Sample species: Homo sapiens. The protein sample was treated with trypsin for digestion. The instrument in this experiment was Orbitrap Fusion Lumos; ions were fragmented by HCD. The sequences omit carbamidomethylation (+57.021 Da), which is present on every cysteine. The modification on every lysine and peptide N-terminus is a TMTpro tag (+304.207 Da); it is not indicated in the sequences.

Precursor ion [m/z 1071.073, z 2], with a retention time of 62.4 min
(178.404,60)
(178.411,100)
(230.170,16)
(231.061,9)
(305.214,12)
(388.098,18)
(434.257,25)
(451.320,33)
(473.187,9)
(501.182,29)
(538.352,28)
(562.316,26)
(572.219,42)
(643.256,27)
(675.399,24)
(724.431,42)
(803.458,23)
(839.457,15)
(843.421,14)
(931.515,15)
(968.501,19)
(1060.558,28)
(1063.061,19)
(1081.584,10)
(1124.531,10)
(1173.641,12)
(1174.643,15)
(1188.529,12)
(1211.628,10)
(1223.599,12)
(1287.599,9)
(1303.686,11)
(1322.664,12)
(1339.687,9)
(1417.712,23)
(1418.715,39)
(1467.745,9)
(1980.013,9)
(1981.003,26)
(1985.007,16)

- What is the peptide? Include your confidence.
  1) EQLQQEIEDWSK [0.99]

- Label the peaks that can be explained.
  305.214 cleaved tag
434.257 b1
451.320 y1
538.352 y2
562.316 b2
675.399 b3
724.431 y3
803.458 b4
839.457 y4
931.515 b5
968.501 y5
1060.558 b6
1081.584 y6
1173.641 b7
1174.643 b7 iso1
1417.712 b9
1418.715 b9 iso1

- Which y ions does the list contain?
  y1, y2, y3, y4, y5 and y6.

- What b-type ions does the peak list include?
  b1, b2, b3, b4, b5, b6, b7 and b9.